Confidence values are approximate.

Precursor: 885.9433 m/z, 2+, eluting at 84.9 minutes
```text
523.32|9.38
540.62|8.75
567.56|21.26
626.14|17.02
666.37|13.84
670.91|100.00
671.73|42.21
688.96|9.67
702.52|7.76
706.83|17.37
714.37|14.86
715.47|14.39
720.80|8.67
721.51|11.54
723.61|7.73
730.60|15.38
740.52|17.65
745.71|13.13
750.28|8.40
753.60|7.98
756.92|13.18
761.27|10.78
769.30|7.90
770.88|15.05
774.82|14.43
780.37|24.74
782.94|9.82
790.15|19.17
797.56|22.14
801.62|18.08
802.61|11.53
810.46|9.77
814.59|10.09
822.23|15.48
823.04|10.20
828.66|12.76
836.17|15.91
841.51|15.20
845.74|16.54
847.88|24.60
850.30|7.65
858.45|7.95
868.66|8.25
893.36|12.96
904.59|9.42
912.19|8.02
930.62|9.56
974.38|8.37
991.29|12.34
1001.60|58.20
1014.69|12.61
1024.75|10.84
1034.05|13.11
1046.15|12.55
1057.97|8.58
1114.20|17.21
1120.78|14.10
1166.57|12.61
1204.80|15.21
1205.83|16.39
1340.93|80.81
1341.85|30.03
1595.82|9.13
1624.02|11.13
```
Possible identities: {"IVFAPGNAAEAYYQTR": "90%"}
Modifications: none; Formula: C81H119N21O24; Calculated monoisotopic mass: 1769.8737 Da; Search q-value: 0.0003; Order not fixed by the main ion series: I1-F3, P5-A8, Y13-R16
Annotated peaks:
```text
523.32|9.38 = unknown
540.62|8.75 = unknown
567.56|21.26 = y4 or b6-H2O
626.14|17.02 = unknown
666.37|13.84 = unknown
670.91|100.00 = y12++
671.73|42.21 = unknown
688.96|9.67 = unknown
702.52|7.76 = unknown
706.83|17.37 = y13++
714.37|14.86 = unknown
715.47|14.39 = unknown
720.80|8.67 = unknown
721.51|11.54 = unknown
723.61|7.73 = unknown
730.60|15.38 = y5
740.52|17.65 = unknown
745.71|13.13 = unknown
750.28|8.40 = unknown
753.60|7.98 = b8-NH3
756.92|13.18 = unknown
761.27|10.78 = unknown
769.30|7.90 = unknown
770.88|15.05 = unknown
774.82|14.43 = unknown
780.37|24.74 = unknown
782.94|9.82 = unknown
790.15|19.17 = unknown
797.56|22.14 = unknown
801.62|18.08 = y6
802.61|11.53 = y6 M+1
810.46|9.77 = unknown
814.59|10.09 = unknown
822.23|15.48 = unknown
823.04|10.20 = unknown
828.66|12.76 = unknown
836.17|15.91 = unknown
841.51|15.20 = b9
845.74|16.54 = unknown
847.88|24.60 = unknown
850.30|7.65 = unknown
858.45|7.95 = unknown
868.66|8.25 = unknown
893.36|12.96 = unknown
904.59|9.42 = unknown
912.19|8.02 = unknown
930.62|9.56 = y7
974.38|8.37 = unknown
991.29|12.34 = unknown
1001.60|58.20 = y8
1014.69|12.61 = unknown
1024.75|10.84 = b11-NH3
1034.05|13.11 = unknown
1046.15|12.55 = unknown
1057.97|8.58 = unknown
1114.20|17.21 = unknown
1120.78|14.10 = unknown
1166.57|12.61 = unknown
1204.80|15.21 = b12
1205.83|16.39 = unknown
1340.93|80.81 = y12
1341.85|30.03 = y12 M+1
1595.82|9.13 = unknown
1624.02|11.13 = unknown
```

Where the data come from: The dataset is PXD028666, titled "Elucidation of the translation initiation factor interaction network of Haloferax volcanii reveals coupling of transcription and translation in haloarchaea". Origin (species): Haloferax volcanii. Sample conditions: material: cytoplasmic extract, nickel affinity eluate; extract: His6-tag co-affinity isolation, tryptic digest. Protease for the digest: trypsin. Instrument = LTQ Orbitrap Velos; fragmentation = CID. MS2 resolution: low (0.5 m/z tolerance).